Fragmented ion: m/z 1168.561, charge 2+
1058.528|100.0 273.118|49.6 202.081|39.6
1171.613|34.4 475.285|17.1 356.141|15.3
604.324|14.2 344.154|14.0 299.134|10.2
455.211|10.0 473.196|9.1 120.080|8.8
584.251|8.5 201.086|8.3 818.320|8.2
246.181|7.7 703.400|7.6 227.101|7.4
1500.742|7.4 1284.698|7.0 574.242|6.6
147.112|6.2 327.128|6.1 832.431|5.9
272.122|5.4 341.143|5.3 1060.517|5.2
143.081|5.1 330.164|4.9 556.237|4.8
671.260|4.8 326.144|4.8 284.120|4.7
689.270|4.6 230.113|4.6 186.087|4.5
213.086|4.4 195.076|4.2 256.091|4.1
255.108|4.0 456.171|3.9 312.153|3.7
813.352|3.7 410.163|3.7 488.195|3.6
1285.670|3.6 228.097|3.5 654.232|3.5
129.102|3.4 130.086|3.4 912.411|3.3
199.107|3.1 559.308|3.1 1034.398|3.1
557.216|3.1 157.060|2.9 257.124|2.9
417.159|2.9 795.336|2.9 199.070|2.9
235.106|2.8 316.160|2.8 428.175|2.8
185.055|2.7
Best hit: SNAAETDFSEILPEEVETQVK [99%]
PTMs: none
Elemental formula: C100H158N24O40
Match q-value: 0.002
Protein: Nucleolar protein 58 (DASC09_049470, A0AAV5QSQ8)
Order taken from the database: S1-N2, F8-E10, P13-E14, T18-Q19
Identified fragments: imm F 120.080, y1-H2O 129.102, y1-NH3 130.086, internal-AA 143.081, y1 147.112, b2-NH3 185.055, internal-NA 186.087, internal-PE-CO 199.107, internal-AE 201.086, b2 202.081, internal-PE 227.101, internal-TQ 230.113, internal-FS 235.106, y2 246.181, b3-H2O 255.108, b3-NH3 256.091, internal-NAA 257.124, internal-AAE 272.122, b3 273.118, internal-SEI-H2O 312.153, a4 316.160, b4-H2O 326.144, b4-NH3 327.128, internal-SEI 330.164, b4 344.154, internal-PEE 356.141, internal-AETD 417.159, internal-PEEV 455.211, b5-NH3 456.171, b5 473.196, y4 475.285, b6-H2O 556.237, b6-NH3 557.216, b6 574.242, internal-PEEVE 584.251, y5 604.324, b7-H2O 671.260, b7 689.270, y6 703.400, b8-H2O 818.320, y7 832.431, b10-H2O 1034.398, y9 1058.528, y10 1171.613, y11 1284.698

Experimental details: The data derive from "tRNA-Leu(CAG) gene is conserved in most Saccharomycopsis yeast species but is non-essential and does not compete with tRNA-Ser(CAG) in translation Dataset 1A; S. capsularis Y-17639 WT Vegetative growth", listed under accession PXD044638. The sample analysed here came from Saccharomycopsis capsularis. Proteolytic enzyme: trypsin. The spectra were recorded on Q Exactive. Fragment peaks have been charge-reduced to 1+ wherever their charge could be determined.